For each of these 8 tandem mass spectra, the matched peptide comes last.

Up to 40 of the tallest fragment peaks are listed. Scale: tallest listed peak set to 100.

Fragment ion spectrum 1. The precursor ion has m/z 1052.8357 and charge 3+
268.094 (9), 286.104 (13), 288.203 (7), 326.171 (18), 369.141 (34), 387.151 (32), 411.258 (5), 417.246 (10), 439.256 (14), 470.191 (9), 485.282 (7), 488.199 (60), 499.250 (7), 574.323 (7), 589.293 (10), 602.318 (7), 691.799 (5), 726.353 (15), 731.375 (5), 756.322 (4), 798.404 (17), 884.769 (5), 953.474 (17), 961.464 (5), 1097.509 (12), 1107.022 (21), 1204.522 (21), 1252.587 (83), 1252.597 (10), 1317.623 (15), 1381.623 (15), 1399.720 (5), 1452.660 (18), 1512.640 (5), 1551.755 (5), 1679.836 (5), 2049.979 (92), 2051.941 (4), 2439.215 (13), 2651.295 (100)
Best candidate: (+42.01)-SSSTTPDLLYPSADKVAEPSDNIHGDELR
Match confidence: 0.99
Close rivals: none close
Fragment matches:
286.104 → b3-H2O
288.203 → y2
326.171 → internal PDL
387.151 → b4-H2O
417.246 → y3
439.256 → internal PDLL
488.199 → b5-H2O
499.250 → internal PSADK
589.293 → y5
602.318 → internal PDLLY
726.353 → y6
953.474 → y8
1107.022 → y20++
1252.587 → y11
1317.623 → y24-NH3++
1381.623 → y12
1452.660 → y13
1551.755 → y14
1679.836 → y15
2049.979 → y19
2439.215 → y22
2651.295 → y24

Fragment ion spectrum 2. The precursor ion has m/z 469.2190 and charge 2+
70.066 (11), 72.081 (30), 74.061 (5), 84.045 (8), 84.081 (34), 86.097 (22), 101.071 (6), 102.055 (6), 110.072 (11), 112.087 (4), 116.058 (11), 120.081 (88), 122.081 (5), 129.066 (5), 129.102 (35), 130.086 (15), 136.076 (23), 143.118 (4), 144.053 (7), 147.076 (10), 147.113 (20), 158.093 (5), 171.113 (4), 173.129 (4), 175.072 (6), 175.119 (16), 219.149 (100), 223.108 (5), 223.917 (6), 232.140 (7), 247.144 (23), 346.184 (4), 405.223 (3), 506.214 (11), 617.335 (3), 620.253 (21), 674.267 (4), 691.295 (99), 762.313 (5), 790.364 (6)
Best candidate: FVANC(+57.02)NGR
Match confidence: 0.99
Close rivals: none close
Fragment matches:
72.081 → Imm-V
112.087 → Imm-R-NH3
120.081 → Imm-F
143.118 → internal VA-CO
158.093 → y1-NH3
171.113 → internal VA
175.119 → y1
219.149 → a2
232.140 → y2
247.144 → b2
346.184 → y3
506.214 → y4
620.253 → y5
674.267 → y6-NH3
691.295 → y6
790.364 → y7

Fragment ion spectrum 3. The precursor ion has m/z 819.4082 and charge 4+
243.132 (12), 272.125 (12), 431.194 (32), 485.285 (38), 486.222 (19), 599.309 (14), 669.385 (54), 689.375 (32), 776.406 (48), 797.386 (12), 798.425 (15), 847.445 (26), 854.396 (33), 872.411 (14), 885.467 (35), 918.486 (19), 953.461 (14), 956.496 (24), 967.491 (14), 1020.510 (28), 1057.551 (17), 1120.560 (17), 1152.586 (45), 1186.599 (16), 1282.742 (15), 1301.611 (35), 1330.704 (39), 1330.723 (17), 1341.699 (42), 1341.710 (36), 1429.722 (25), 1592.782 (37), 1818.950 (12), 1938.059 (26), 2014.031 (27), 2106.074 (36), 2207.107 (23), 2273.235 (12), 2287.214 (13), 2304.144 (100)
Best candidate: QTLEEDGVVPTTADIIYKDETASEPHFLR
Match confidence: 0.99
Close rivals: none close
Fragment matches:
272.125 → internal DGV
486.222 → internal PTTAD
599.309 → internal PTTADI
669.385 → y5
798.425 → y6
854.396 → b8-H2O
872.411 → b8
885.467 → y7
953.461 → b9-H2O
956.496 → y8
967.491 → y16++
1057.551 → y9
1152.586 → y20++
1186.599 → y10
1301.611 → y11
1429.722 → y12
1592.782 → y13
1818.950 → y15
2106.074 → y18
2207.107 → y19
2304.144 → y20

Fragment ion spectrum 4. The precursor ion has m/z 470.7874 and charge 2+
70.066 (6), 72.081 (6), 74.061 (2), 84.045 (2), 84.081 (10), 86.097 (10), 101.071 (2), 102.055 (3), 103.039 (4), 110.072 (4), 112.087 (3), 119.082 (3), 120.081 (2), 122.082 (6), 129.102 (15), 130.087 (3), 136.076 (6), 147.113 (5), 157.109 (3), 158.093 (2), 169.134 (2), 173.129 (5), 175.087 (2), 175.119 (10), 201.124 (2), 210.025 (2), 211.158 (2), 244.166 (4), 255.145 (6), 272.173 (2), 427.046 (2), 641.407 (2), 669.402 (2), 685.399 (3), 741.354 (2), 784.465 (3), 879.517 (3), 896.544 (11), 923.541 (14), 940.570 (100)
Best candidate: RVVVNTPR
Match confidence: 0.90
Close rivals: none close
Fragment matches:
70.066 → Imm-P
72.081 → Imm-V
74.061 → Imm-T
112.087 → Imm-R-NH3
157.109 → y1-H2O
158.093 → y1-NH3
175.119 → y1
255.145 → y2-NH3
272.173 → y2
641.407 → a6
669.402 → b6
685.399 → y6
784.465 → y7
940.570 → precursor

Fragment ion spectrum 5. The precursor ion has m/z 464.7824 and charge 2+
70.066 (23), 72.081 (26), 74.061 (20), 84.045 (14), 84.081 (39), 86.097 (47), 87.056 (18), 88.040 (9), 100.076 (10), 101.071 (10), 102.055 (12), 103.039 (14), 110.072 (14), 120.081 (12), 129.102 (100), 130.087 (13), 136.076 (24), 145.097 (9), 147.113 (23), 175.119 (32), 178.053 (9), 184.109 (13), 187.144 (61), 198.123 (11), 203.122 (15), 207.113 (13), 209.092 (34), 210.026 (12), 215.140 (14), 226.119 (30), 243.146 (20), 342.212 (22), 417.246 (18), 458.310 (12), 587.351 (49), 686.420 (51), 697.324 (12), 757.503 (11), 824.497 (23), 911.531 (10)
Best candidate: NKVEVIAR
Match confidence: 0.98
Close rivals: none close
Fragment matches:
72.081 → Imm-V
84.045 → Imm-E-H2O
84.081 → Imm-K-NH3
86.097 → Imm-L/I
87.056 → a1
102.055 → Imm-E
175.119 → y1
226.119 → b2-NH3
243.146 → b2
342.212 → b3
458.310 → y4
587.351 → y5
686.420 → y6

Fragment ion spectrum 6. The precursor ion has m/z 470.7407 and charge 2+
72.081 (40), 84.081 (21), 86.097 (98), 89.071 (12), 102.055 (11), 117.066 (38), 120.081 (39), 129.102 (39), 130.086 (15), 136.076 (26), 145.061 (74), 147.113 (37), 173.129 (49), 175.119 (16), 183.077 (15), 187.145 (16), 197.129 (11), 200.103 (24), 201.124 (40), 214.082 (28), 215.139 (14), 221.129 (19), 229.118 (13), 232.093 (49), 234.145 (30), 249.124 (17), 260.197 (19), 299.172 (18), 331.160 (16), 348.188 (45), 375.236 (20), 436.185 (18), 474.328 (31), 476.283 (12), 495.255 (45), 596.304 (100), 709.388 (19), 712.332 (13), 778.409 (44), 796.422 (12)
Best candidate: SGSLTFNSK
Match confidence: 0.99
Close rivals: none close
Fragment matches:
84.081 → Imm-K-NH3
86.097 → Imm-L/I
117.066 → a2
120.081 → Imm-F
129.102 → y1-H2O
130.086 → y1-NH3
145.061 → b2
147.113 → y1
173.129 → internal SL-CO
187.145 → internal LT-CO
197.129 → internal LT-H2O
201.124 → internal SL
214.082 → b3-H2O
215.139 → internal LT
221.129 → internal TF-CO
232.093 → b3
234.145 → y2
249.124 → internal TF
331.160 → y3-NH3
348.188 → y3
495.255 → y4
596.304 → y5
709.388 → y6
778.409 → y7-H2O
796.422 → y7

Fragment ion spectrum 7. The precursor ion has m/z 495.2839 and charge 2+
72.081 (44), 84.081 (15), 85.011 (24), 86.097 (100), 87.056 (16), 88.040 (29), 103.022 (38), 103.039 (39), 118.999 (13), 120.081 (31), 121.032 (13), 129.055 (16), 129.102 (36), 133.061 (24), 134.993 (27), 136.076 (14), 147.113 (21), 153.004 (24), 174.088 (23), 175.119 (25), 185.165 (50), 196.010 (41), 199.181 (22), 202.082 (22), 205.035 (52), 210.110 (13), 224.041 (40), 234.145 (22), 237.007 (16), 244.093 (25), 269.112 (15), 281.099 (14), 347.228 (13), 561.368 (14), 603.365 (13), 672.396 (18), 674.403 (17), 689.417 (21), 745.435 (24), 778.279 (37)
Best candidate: NSVQTIISK
Match confidence: 0.99
Close rivals: none close
Fragment matches:
72.081 → Imm-V
84.081 → Imm-K-NH3
86.097 → Imm-L/I
87.056 → a1
129.102 → y1-H2O
147.113 → y1
174.088 → a2
202.082 → b2
234.145 → y2
347.228 → y3
672.396 → y6-NH3
689.417 → y6

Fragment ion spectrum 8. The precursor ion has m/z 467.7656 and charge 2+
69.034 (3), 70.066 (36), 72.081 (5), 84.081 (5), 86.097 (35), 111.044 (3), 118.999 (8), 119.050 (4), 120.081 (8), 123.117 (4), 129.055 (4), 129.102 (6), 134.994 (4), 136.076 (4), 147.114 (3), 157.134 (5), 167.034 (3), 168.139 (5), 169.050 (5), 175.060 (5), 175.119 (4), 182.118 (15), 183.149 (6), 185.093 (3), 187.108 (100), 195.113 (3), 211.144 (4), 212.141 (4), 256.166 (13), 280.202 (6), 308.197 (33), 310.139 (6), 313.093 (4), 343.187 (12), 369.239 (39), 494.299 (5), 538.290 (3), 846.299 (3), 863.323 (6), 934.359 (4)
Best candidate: ETPLPPIPA
Match confidence: 0.90
Close rivals: none close
Fragment matches:
70.066 → Imm-P
86.097 → Imm-L/I
183.149 → internal PL-CO
187.108 → y2
195.113 → internal PP
211.144 → internal PL
308.197 → internal PLP
310.139 → b3-H2O
494.299 → y5
538.290 → b5

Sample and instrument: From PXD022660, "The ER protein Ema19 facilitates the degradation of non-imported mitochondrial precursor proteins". Species listed for the study: Chlamydomonas reinhardtii and Saccharomyces cerevisiae. The study asks how the ER membrane protein Ema19 affects the fate of mitochondrial precursor proteins that fail to be imported in yeast. Digest: trypsin. MS instrument: Q Exactive HF. Fragments with a clear isotope pattern were recalculated as singly charged ions.